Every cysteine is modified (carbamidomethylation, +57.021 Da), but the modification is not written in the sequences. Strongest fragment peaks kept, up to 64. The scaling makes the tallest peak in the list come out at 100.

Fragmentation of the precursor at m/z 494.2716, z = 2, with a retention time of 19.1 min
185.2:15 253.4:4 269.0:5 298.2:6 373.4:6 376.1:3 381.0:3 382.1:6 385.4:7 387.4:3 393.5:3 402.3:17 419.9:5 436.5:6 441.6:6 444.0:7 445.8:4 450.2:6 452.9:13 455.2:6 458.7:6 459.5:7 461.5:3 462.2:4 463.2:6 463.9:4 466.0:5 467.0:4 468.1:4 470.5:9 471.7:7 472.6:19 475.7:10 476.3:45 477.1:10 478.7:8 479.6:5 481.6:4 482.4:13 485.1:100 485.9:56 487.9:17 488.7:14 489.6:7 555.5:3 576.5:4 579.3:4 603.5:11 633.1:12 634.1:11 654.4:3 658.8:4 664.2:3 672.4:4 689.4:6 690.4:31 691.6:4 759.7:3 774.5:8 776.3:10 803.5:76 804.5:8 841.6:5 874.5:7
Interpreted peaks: y3 +PEK (373.4) | y5 +TE (603.5) | y6 +S (690.4) | y7 +L (803.5) | y7++ (402.3) | y8 +A (874.5) | b2 +IA (185.2) | b3 +L (298.2) | b4 +S (385.4) | b8 (841.6) | y6-H2O (672.4) | precursor-H2O++ (485.1) | y7 13C (804.5)
Proposed peptide: IALSTEPEK
Certainty: very high
Formula: C43H74N10O16; Calculated mass: 986.5284 Da; Intensity explained: 41%; Residues whose order the peaks leave open: T5-E6, P7-E8

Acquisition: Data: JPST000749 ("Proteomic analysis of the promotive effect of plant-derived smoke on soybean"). Recorded for this sample: organism: Glycine max (soybean). Digest: trypsin. The instrument was LTQ Orbitrap. Fragments were measured at unit resolution, so match them within 0.5 m/z.